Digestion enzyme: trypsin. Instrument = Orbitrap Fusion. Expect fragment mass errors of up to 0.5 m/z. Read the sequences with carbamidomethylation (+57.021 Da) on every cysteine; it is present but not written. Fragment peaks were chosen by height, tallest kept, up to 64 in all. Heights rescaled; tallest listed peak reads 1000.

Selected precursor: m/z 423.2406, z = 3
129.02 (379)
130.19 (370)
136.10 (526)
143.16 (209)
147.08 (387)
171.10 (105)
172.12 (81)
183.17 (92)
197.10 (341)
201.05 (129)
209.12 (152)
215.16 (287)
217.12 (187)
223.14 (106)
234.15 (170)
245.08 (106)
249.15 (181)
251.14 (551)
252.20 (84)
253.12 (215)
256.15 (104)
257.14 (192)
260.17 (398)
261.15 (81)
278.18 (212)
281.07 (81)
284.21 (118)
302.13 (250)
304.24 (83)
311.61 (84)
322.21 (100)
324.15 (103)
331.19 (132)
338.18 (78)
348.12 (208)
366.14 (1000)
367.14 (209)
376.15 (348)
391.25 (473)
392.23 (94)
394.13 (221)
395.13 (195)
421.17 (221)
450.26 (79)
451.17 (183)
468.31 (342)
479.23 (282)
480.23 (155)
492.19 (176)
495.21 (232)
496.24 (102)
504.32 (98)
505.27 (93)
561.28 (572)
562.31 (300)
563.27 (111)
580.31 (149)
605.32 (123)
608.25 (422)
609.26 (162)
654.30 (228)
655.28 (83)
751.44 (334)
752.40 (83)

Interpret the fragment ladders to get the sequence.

The precursor is at m/z 423.2406, its charge is 3+, and its neutral mass is 1266.700 Da.

y ladder from the C-terminus, baseline water + proton = 19.018:
y1 147.08: +128.06 = K/Q
y2 260.17: +113.09 = L/I
y3 391.25: +131.08 = M
y4 504.32: +113.07 = L/I
Step from the final y ion to the whole peptide (MH+): 763.39 = a gap that this step does not resolve

Take a proton (1.007) as the start and read the b series from the N-terminus:
b2 251.14: +250.13 = possibly H + L/I, or S + Y (order not shown)
b3 366.14: +115.00 = D
b4 479.23: +113.09 = L/I
b5 608.25: +129.02 = E

Given the precursor mass, the b ion at 608.25 and the y ion at 504.32 break bonds that are 156.14 apart: possibly R, or G + V (order not shown)

From these steps alone: <250.13>DLE<156.14>LML(K/Q). L = Leu or Ile.

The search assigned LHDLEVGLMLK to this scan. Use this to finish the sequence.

- LH: calculated 250.143, observed 250.13
- VG: calculated 156.090, observed 156.14
Peptide mass: 1266.701 Da (calculated).

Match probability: 0.99
Ion assignments: b3+ 366.14, y5+ or b10++ 561.28, b2+ 251.14, y3+ 391.25, b5+ 608.25, y2+ 260.17, y1+ 147.08, y1-H2O+ 129.02, b4+ 479.23, b3+ isotope 367.14, b3-H2O+ 348.12, b5+ isotope 609.26, a2+ 223.14, y4+ 504.32, y3+ isotope 392.23, y5++ 281.07, a3+ 338.18